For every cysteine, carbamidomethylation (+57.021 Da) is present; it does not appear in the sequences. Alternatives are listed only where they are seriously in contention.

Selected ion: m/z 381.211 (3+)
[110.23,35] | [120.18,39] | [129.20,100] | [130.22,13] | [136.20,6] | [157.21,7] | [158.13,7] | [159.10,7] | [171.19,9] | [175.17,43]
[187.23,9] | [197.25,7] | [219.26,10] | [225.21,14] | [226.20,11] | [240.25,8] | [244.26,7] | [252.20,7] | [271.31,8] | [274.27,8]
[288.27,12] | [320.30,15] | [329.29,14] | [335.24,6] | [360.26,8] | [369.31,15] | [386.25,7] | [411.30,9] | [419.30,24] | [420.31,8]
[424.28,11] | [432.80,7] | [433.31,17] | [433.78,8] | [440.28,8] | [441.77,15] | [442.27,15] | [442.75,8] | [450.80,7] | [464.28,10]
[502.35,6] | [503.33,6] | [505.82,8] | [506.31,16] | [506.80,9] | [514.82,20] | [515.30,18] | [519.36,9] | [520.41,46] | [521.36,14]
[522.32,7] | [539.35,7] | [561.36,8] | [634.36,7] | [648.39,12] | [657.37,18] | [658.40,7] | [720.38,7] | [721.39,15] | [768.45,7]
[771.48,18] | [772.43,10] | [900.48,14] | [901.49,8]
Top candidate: LKENHTMIR
Certainty: confident, 99%
Calculated monoisotopic mass: 1140.6074 Da | Matched intensity: 43% | Backbone bonds with an ion: 8 of 8 | Protein's organism: Nitrosopumilus maritimus
Labelled peaks:
  110.23 imm(H)
  157.21 y(1)-18
  158.13 y(1)-17
  175.17 y(1)
  225.21 b(2)-17
  271.31 y(2)-17
  288.27 y(2)
  329.29 y(5)(2+)
  386.25 y(6)(2+)
  419.30 y(3)
  420.31 y(3) isotope
  441.77 y(7)-18(2+)
  450.80 y(7)(2+)
  502.35 y(4)-18
  503.33 y(4)-17
  505.82 y(8)-18(2+)
  514.82 y(8)(2+)
  520.41 y(4)
  521.36 y(4) isotope
  657.37 y(5)
  658.40 y(5) isotope
  771.48 y(6)
  772.43 y(6) isotope
  900.48 y(7)
  901.49 y(7) isotope

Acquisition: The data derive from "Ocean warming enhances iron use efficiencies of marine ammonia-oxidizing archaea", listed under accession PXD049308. The sample material stems from Nitrosopumilus maritimus SCM1. The sample: strain: SCM1; material: whole cells; medium: trace metal clean medium with 1 mM ammonia. Digestion of the proteins employed trypsin. Tandem mass spectra were obtained on Orbitrap Fusion. Fragment masses are of low resolution, good to about 0.5 m/z.